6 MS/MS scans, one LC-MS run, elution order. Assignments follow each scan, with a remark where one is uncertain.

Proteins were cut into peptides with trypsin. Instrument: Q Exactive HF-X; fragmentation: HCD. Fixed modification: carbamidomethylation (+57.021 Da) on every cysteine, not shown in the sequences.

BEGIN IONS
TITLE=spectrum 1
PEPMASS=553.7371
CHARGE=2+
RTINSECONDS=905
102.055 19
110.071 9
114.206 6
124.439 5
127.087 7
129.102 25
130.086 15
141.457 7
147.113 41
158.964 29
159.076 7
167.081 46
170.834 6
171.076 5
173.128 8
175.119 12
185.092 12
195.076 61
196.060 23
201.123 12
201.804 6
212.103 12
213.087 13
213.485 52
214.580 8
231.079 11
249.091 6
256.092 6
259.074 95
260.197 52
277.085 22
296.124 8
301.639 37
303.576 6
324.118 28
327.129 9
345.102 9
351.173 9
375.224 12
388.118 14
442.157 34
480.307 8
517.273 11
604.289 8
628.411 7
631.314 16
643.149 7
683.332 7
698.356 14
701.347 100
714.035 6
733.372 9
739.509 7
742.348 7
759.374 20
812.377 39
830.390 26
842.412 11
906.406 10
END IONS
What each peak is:
| m/z | ion |
|---|---|
| 147.11 | y1 +K |
| 260.20 | y2 +I |
| 375.22 | y3 +D |
| 604.29 | y5 +ND |
| 701.35 | y6 +P |
| 351.17 | y6^2 |
| 830.39 | y7 +E |
| 277.09 | b2 +EM(ox) |
| 129.10 | y1-H2O |
| 130.09 | y1-NH3 |
| 683.33 | y6-H2O |
| 812.38 | y7-H2O |
| 213.09 | b2-CH4SO |
| 259.07 | b2-H2O |
| 388.12 | b3-H2O |
| 102.06 | a1 |
| 249.09 | a2 |
| 212.10 | internal-PN |
| 327.13 | internal-PND |
| 345.10 | internal-NDD |
| 442.16 | internal-PNDD |
Proposed peptides:
1) EM(ox)EPNDDIK (almost certain)
Modifications: oxidation on M2
Formula: C44H71N11O20S
Observed mass: 1105.460 Da

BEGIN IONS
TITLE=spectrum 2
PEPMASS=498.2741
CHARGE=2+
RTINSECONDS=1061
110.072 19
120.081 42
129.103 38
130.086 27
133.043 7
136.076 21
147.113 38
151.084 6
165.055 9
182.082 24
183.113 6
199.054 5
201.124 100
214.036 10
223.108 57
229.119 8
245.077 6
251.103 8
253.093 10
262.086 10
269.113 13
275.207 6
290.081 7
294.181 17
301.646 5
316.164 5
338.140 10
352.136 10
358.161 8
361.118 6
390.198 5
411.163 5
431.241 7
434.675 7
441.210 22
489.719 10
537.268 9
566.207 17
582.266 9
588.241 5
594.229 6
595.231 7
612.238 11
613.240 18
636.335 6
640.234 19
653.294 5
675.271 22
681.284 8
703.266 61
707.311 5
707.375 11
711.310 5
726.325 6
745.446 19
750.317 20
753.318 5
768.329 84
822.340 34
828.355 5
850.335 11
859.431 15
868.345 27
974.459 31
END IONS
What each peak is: no ion series assigned
Proposed peptides: no confident match
Observed mass: 994.534 Da

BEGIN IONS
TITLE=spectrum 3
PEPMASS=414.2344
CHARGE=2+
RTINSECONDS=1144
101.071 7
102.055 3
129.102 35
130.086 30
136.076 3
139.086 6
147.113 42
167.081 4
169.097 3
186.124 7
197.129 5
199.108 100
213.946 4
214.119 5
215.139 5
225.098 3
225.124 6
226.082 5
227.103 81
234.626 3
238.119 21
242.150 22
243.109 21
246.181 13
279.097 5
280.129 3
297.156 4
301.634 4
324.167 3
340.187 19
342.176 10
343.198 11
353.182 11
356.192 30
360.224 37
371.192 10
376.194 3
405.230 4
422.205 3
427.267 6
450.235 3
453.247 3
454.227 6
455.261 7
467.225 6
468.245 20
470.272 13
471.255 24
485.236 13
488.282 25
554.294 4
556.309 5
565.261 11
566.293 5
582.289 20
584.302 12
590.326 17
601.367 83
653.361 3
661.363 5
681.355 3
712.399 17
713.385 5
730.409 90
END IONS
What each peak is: no ion series assigned
Proposed peptides: no reliable match
Observed mass: 826.454 Da

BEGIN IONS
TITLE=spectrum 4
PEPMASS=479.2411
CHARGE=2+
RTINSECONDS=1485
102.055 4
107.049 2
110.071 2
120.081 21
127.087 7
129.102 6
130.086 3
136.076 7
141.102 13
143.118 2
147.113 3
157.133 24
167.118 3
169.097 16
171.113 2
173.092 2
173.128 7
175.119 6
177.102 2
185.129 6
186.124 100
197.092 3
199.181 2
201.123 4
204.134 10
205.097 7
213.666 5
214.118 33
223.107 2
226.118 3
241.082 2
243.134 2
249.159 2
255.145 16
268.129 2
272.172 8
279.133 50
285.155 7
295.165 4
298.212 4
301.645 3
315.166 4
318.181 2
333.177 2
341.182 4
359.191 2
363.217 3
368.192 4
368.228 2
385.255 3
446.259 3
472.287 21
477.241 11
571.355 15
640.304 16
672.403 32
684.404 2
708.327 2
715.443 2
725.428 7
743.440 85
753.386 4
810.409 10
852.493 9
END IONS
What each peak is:
| m/z | ion |
|---|---|
| 175.12 | y1 +R |
| 477.24 | y4 +STN |
| 640.30 | y5 +Y |
| 753.39 | y6 +L |
| 810.41 | y7 +G |
| 205.10 | b2 +FG |
| 318.18 | b3 +L |
| 368.19 | y6-H2O^2 |
| 177.10 | a2 |
| 120.08 | imm F |
| 136.08 | imm Y |
Proposed peptides:
1) FGLYSTNR (more likely than not)
Observed mass: 956.468 Da

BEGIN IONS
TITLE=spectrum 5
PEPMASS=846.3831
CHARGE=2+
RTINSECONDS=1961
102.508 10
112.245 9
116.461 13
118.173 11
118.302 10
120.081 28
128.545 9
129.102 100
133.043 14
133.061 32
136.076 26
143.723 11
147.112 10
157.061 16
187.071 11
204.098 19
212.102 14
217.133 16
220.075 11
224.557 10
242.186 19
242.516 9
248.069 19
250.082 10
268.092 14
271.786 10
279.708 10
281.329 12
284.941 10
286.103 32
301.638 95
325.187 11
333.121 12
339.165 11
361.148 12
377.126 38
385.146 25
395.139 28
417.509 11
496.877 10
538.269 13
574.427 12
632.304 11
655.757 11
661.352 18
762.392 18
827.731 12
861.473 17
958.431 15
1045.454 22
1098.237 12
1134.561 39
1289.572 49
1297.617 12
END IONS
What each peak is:
| m/z | ion |
|---|---|
| 147.11 | y1 +K |
| 661.35 | y6 |
| 762.39 | y7 +T |
| 861.47 | y8 +V |
| 1134.56 | y11 +SGE |
| 1297.62 | y12 +Y |
| 248.07 | b2 +CS |
| 395.14 | b3 +F |
| 129.10 | y1-H2O |
| 377.13 | b3-H2O |
| 133.04 | a1 |
| 220.08 | a2 |
| 120.08 | imm F |
| 136.08 | imm Y |
Proposed peptides:
1) CSFYSGEVTGTIDQK (almost certain)
Modifications: only the fixed ones
Formula: C72H110N18O27S
Observed mass: 1690.752 Da

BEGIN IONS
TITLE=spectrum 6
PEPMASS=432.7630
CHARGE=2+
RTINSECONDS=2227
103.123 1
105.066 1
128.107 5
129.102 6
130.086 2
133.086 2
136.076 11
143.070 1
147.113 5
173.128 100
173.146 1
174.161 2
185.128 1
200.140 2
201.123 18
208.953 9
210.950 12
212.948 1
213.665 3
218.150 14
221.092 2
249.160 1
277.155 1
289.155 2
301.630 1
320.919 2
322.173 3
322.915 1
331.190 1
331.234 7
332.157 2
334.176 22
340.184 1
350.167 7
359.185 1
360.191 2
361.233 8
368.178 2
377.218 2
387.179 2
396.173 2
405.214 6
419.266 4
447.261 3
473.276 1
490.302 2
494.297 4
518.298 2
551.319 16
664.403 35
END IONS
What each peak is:
| m/z | ion |
|---|---|
| 147.11 | y1 +K |
| 218.15 | y2 +A |
| 331.23 | y3 +L |
| 494.30 | y4 +Y |
| 551.32 | y5 +G |
| 664.40 | y6 +L |
| 201.12 | b2 +SI |
| 129.10 | y1-H2O |
| 130.09 | y1-NH3 |
| 200.14 | y2-H2O |
| 173.13 | a2 |
| 185.13 | internal-LA |
| 221.09 | internal-GY |
| 249.16 | internal-YL-CO |
| 277.16 | internal-YL |
| 334.18 | internal-LGY |
| 405.21 | internal-GYLA |
| 447.26 | internal-ILGY |
| 136.08 | imm Y |
Proposed peptides:
1) SILGYLAK (highly likely)
Modifications: none
Formula: C41H69N9O11
Observed mass: 863.511 Da